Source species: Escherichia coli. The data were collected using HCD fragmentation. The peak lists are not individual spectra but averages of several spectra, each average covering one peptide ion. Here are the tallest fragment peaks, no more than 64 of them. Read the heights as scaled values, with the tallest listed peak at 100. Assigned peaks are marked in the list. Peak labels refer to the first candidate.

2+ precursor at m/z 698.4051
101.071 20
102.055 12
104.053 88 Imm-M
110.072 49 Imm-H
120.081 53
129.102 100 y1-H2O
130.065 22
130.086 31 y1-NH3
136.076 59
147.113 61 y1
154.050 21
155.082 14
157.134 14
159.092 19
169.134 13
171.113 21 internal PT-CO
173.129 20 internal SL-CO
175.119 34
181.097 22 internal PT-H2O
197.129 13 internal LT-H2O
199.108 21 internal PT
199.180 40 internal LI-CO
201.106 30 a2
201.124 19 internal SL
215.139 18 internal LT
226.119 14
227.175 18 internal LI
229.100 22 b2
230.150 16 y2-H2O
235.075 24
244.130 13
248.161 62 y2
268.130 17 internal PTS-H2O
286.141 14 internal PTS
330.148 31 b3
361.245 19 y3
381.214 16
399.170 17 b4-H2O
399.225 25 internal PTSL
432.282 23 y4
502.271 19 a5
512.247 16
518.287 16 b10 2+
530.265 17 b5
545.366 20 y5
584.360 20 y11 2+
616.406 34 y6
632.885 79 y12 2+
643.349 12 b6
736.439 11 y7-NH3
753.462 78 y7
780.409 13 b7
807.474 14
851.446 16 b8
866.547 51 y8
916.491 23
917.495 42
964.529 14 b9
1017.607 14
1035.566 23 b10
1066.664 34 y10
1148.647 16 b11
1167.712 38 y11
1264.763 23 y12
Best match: MPTSLIHALALTK (0.99)
Elemental formula: C63H110N16O17S | Theoretical neutral mass: 1394.7956 Da